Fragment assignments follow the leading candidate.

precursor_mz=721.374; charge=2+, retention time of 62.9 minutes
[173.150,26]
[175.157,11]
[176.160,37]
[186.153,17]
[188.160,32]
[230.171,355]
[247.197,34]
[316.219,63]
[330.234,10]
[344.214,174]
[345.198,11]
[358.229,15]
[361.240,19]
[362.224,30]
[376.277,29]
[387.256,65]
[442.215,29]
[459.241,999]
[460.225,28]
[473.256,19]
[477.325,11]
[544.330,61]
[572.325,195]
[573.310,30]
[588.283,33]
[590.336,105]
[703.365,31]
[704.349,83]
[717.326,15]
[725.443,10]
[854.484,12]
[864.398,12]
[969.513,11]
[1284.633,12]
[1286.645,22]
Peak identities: [(376.277, "y1"), (477.325, "y2"), (725.443, "y4"), (854.484, "y5"), (969.513, "y6"), (358.229, "b1"), (473.256, "b2"), (588.283, "b3"), (717.326, "b4"), (864.398, "b5"), (330.234, "a1"), (230.171, "cleaved tag")]
Leading candidate: [TMT6plex]-QDDEFTTK[TMT6plex]
ID confidence: strong, 90%
Modified residues: a TMT 6/10/11-plex tag on the N-terminus and a TMT 6/10/11-plex tag on K8
Molecular formula: C57[13C]8H102N12[15N]2O22
Bonds covered: 7 of 7
Protein match: U3 small nucleolar RNA-associated protein 10 (UTP10, P42945)
Location: 974-981
Species: Saccharomyces cerevisiae

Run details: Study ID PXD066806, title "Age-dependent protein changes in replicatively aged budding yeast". Sample from Saccharomyces cerevisiae. Sample conditions: strain: BY4743 (diploid); material: isolated nuclei. The protease used was trypsin. Instrument | Q Exactive.